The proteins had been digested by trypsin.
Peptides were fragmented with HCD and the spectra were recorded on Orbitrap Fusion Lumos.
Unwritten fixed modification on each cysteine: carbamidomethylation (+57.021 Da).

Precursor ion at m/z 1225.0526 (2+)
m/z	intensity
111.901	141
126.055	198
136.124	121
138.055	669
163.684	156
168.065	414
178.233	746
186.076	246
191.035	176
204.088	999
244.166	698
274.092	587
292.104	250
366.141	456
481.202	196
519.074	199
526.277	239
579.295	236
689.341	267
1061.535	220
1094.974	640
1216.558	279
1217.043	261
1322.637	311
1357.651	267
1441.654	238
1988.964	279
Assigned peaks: 1094.974 -> y18^2; 1216.558 -> precursor-17^2; 689.341 -> b5; 526.277 -> b4; 1441.654 -> y12; 579.295 -> y5
First choice: FLHQYGFDGLDFDWEYPGSR
Estimated probability: 0.90
Lower-ranked matches: none
PTMs: none; Chemical formula: C116H149N27O33; Monoisotopic mass: 2448.0811 Da; Mass error: +3.9 ppm; Intensity explained: 20%; Bonds covered: 5 of 19; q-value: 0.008; Residues the ladder does not order: F1-L2, H3-Q4, G6-D8, G9-E15, Y16-R20